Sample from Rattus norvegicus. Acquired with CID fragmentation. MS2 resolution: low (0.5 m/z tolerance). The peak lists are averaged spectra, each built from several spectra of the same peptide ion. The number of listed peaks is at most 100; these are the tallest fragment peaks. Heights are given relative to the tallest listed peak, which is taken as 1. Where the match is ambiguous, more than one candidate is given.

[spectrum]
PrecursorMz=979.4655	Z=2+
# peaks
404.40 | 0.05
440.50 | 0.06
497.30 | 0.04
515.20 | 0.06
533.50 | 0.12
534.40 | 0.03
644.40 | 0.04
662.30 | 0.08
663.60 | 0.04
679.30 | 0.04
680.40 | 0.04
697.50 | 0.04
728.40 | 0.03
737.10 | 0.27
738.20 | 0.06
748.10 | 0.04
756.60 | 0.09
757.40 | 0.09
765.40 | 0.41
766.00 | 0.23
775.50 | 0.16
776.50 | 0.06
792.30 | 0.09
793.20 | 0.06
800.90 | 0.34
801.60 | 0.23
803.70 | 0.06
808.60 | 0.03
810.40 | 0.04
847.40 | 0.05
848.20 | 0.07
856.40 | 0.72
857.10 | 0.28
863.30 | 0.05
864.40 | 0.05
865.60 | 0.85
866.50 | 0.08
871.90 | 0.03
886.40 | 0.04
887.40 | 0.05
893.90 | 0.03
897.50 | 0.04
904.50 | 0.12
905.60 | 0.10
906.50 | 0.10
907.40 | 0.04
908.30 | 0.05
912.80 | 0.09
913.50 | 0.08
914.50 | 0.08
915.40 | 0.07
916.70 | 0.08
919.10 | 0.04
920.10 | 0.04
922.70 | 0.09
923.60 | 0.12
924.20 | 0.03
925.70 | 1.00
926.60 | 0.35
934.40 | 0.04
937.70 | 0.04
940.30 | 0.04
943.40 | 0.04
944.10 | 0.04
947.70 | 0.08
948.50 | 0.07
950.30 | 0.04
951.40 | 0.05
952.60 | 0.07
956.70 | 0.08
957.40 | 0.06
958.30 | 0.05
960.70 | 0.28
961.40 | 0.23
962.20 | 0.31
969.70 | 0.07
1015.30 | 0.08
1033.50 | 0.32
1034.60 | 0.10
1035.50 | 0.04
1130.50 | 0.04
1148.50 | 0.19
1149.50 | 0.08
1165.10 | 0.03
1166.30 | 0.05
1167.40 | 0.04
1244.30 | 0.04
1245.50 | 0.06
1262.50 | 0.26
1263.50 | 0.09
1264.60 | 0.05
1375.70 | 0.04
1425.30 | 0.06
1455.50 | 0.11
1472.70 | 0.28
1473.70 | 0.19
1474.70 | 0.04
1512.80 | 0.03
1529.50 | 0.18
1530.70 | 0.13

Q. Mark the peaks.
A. y3 at 404.40, y4-18 at 515.20, y4 at 533.50, y4+i at 534.40, y5-18 at 644.40, y5 at 662.30, y12^2 at 737.10, y13-18^2 at 756.60, y13^2 at 765.40, y6 at 775.50, y6+i at 776.50, b8-18 at 792.30, b8-18+i at 793.20, y14^2 at 800.90, b8 at 810.40, y15-18^2 at 856.40, y15^2 at 865.60, y7-18 at 886.40, y7-17 at 887.40, y7 at 904.50, b16^2 at 906.50, b9-17 at 908.30, b9 at 925.70, b9+i at 926.60, y8 at 1033.50, y8+i at 1034.60, y9-18 at 1130.50, y9 at 1148.50, y9+i at 1149.50, y10-17 at 1245.50, y10 at 1262.50, y10+i at 1263.50, y11 at 1375.70, y12 at 1472.70, y12+i at 1473.70, y13-17 at 1512.80, y13 at 1529.50, y13+i at 1530.70

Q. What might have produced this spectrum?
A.
1. IDEAGPLNDEELEEKEK (almost certain)

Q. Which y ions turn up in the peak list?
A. y3, y4, y5, y6, y7, y8, y9, y10, y11, y12, y13, y14 and y15.

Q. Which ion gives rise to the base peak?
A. m/z 925.70 corresponds to b9, i.e. the first 9 residues (IDEAGPLND), charge 1+.